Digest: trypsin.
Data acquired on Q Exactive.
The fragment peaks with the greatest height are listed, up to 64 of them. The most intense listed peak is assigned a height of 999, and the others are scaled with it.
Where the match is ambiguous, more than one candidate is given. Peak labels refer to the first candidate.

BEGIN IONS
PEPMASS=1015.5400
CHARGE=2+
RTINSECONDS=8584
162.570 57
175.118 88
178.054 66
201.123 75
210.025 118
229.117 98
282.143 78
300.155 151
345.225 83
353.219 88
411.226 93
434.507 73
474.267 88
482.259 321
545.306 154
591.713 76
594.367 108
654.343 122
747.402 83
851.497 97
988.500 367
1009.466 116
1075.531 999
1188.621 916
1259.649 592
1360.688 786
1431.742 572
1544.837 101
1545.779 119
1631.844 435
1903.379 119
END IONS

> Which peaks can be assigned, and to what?
| m/z | ion |
|---|---|
| 175.118 | y1 |
| 345.225 | y3 |
| 474.267 | y4 |
| 545.306 | y5 |
| 988.500 | y9 |
| 1075.531 | y10 |
| 1188.621 | y11 |
| 1259.649 | y12 |
| 1360.688 | y13 |
| 1431.742 | y14 |
| 1544.837 | y15 |
| 1631.844 | y16 |
| 229.117 | b2 |
| 300.155 | b3 |
| 282.143 | b3-H2O |
| 201.123 | a2 |

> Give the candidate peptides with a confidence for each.
EVAVSLATALSNETVAEVAR
Chance of being right: 99%

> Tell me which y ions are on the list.
y1, y3, y4, y5, y9, y10, y11, y12, y13, y14, y15 and y16.

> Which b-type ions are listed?
b2 and b3.

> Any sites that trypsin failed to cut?
Missed sites: 0.

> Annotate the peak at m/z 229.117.
The signal at m/z 229.117 is annotated b2: the first 2 residues (EV), charge 1+.